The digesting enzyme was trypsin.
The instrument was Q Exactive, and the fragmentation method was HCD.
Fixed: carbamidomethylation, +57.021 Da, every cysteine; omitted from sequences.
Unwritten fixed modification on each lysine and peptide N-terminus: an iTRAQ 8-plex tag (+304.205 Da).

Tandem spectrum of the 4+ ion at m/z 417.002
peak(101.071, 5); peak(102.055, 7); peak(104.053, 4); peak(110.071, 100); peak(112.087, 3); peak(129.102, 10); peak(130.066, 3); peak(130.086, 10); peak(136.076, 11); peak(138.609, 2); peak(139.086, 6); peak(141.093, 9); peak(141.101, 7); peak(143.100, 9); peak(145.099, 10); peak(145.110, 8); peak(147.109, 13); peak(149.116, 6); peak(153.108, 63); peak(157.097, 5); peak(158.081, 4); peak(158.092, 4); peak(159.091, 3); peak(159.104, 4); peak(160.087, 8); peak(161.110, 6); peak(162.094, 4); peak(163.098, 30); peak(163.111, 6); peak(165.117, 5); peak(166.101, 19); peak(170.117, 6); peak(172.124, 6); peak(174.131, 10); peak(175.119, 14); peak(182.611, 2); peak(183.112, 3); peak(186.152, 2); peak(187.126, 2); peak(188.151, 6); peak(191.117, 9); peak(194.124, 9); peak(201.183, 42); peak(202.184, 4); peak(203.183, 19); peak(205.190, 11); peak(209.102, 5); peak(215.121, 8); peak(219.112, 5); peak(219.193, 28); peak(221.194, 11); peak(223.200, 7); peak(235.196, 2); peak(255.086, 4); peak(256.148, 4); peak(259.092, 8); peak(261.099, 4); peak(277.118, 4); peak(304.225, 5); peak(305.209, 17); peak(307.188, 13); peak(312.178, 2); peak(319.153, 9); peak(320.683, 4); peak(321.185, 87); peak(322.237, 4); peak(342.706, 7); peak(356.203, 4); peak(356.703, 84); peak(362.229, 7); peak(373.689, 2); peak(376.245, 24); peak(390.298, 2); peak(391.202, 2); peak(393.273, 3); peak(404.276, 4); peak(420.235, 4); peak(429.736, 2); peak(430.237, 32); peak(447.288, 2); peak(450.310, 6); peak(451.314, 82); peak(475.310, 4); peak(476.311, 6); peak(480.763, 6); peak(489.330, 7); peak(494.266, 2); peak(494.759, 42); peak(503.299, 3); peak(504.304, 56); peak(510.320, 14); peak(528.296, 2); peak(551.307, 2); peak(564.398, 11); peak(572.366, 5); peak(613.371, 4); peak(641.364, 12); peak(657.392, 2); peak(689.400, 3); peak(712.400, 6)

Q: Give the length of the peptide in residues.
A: Its length is 9 residues.

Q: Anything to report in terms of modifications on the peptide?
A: No modifications to list.

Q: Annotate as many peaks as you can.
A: y_1 +K at 451.314; y_2 +L at 564.398; b_1 +A at 376.245; b_2 +Q at 504.304; b_3 +H at 641.364; b_3^2 at 321.185; b_4 +A at 712.400; b_4^2 at 356.703; b_5^2 +F at 430.237; b_6^2 +E at 494.759; b_3-H2O^2 at 312.178; a_2 at 476.311; a_3 at 613.371; internal-AF-CO at 191.117; internal-HA at 209.102; internal-AF at 219.112; internal-FE at 277.118; imm Q at 101.071; imm E at 102.055; imm H at 110.071; tag ion at 305.209

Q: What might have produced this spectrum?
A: AQHAFELLK
Match confidence: 99%

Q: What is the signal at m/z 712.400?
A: m/z: 712.400 | Ion: b_4 | Description: the first 4 residues (AQHA), charge 1+

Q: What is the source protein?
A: Uncharacterized protein (PCOR1329_LOCUS85558, A0ABN9YHM8, Prorocentrum cordatum), residues 240 to 248 (shared; other genes: 1).

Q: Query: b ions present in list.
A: b1, b2, b3, b4, b5 and b6.

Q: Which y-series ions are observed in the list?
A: y1 and y2.